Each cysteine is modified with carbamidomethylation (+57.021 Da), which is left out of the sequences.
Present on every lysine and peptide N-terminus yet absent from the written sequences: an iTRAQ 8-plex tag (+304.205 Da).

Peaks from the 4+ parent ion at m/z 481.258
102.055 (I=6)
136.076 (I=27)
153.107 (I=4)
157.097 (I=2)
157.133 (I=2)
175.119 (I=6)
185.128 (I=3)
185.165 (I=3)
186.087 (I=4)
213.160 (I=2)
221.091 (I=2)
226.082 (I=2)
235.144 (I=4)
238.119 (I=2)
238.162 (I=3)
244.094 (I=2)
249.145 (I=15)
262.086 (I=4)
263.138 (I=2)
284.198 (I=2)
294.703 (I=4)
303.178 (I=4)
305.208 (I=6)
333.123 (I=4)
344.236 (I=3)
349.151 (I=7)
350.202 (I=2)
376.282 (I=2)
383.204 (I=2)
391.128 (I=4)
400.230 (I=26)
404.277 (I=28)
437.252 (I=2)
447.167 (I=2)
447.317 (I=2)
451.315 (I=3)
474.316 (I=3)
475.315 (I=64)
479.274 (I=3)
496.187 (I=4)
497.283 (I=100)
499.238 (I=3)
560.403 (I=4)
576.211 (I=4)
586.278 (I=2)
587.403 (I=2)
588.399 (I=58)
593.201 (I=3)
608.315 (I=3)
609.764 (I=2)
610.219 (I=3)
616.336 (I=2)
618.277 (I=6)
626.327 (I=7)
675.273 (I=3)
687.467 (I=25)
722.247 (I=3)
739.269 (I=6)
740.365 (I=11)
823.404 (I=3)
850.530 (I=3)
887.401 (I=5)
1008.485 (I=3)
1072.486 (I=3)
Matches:
#1 VALVYGQM[Oxidation]NEPPGAR: 0.99
Modified residues: oxidation on M8 | Calculated monoisotopic mass: 1921.0034 Da | Intensity explained: 88% | Bond coverage: 12 of 14 | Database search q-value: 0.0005 | Taxon: Phaeodactylum tricornutum | Measured neutral mass: 1921.003 Da | Residues whose order the peaks leave open: G6-Q7, G13-A14
Ion assignments:
102.055 (I=6) (E immonium)
136.076 (I=27) (Y immonium)
153.107 (I=4) (unknown)
157.097 (I=2) (unknown)
157.133 (I=2) (internal AL-CO)
175.119 (I=6) (y1)
185.128 (I=3) (internal AL)
185.165 (I=3) (internal LV-CO)
186.087 (I=4) (internal GQ)
213.160 (I=2) (internal LV)
221.091 (I=2) (internal YG)
226.082 (I=2) (internal NE-H2O)
235.144 (I=4) (internal VY-CO)
238.119 (I=2) (unknown)
238.162 (I=3) (unknown)
244.094 (I=2) (internal NE)
249.145 (I=15) (y5 2+)
262.086 (I=4) (internal M[Oxidation]N)
263.138 (I=2) (internal VY)
284.198 (I=2) (internal ALV)
294.703 (I=4) (unknown)
303.178 (I=4) (y3)
305.208 (I=6) (unknown)
333.123 (I=4) (internal GQM[Oxidation])
344.236 (I=3) (unknown)
349.151 (I=7) (internal YGQ)
350.202 (I=2) (unknown)
376.282 (I=2) (a1)
383.204 (I=2) (y4-NH3)
391.128 (I=4) (internal M[Oxidation]NE)
400.230 (I=26) (y4)
404.277 (I=28) (b1)
437.252 (I=2) (unknown)
447.167 (I=2) (internal GQM[Oxidation]N)
447.317 (I=2) (a2)
451.315 (I=3) (unknown)
474.316 (I=3) (unknown)
475.315 (I=64) (b2)
479.274 (I=3) (unknown)
496.187 (I=4) (internal YGQM[Oxidation])
497.283 (I=100) (y5)
499.238 (I=3) (y9-H2O 2+)
560.403 (I=4) (a3)
576.211 (I=4) (unknown)
586.278 (I=2) (y11-CH4SO 2+)
587.403 (I=2) (unknown)
588.399 (I=58) (b3)
593.201 (I=3) (unknown)
608.315 (I=3) (y6-H2O)
609.764 (I=2) (y11-NH3 2+)
610.219 (I=3) (unknown)
616.336 (I=2) (unknown)
618.277 (I=6) (y11 2+)
626.327 (I=7) (y6)
675.273 (I=3) (unknown)
687.467 (I=25) (b4)
722.247 (I=3) (unknown)
739.269 (I=6) (unknown)
740.365 (I=11) (y7)
823.404 (I=3) (y8-CH4SO)
850.530 (I=3) (b5)
887.401 (I=5) (y8)
1008.485 (I=3) (y10-CH4SO)
1072.486 (I=3) (y10)

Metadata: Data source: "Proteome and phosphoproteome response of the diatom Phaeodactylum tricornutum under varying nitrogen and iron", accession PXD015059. Taxonomy: Phaeodactylum tricornutum. The sample: material: cells. The protein sample was treated with trypsin for digestion. Data acquired on LTQ Orbitrap Velos.